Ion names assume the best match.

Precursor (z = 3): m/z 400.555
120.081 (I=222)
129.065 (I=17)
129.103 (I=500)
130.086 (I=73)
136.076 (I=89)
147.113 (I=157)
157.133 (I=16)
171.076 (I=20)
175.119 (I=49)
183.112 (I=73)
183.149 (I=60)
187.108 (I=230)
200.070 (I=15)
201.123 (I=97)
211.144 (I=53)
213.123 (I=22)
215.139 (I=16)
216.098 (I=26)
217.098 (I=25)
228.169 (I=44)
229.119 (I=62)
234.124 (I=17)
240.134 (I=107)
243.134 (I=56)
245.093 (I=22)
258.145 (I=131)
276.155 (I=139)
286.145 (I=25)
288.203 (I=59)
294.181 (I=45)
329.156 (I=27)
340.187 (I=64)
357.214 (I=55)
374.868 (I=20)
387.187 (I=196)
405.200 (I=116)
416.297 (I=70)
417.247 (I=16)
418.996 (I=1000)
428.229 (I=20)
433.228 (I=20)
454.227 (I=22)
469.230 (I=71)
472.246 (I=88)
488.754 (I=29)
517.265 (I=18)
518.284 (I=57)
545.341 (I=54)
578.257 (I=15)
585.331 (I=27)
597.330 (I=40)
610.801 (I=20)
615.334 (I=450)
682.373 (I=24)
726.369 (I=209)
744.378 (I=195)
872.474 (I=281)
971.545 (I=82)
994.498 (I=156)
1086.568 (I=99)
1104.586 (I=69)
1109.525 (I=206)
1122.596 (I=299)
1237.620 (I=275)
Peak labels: 147.113 [y1+], 276.155 [y2+], 405.200 [y3+], 518.284 [y4+], 615.334 [y5+], 744.378 [y6+], 872.474 [y7+], 971.545 [y8+], 1086.568 [y9+], 229.119 [b2+], 585.331 [b5+], 682.373 [b6+], 129.103 [y1-H2O+], 130.086 [y1-NH3+], 258.145 [y2-H2O+], 387.187 [y3-H2O+], 597.330 [y5-H2O+], 726.369 [y6-H2O+], 428.229 [y7-NH3++], 201.123 [a2+], 340.187 [int(EPI)], 357.214 [int(VKE)], 469.230 [int(EPIE)]
Peptide call: LDVKEPIEEK
Probability: 99%
Lower-ranked matches: n/a
Modifications: none
Explained intensity: 46%
Bond coverage: 9 of 9
Protein match: Microtubule-associated protein futsch-like (LOC113493773, A0A7E5VH64)
Order not fixed by the main ion series: none

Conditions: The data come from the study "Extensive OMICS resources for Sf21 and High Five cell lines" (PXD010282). Organisms in this study: Spodoptera frugiperda and Trichoplusia ni. Conditions of this sample: strain: High Five; material: cells; extract: tryptic peptides, high pH reversed-phase prefractionated; method: MaxQuant Andromeda peak list, HCD FTMS. Enzyme used for proteolysis: trypsin. The software merged each recognised isotope cluster into one peak at charge 1.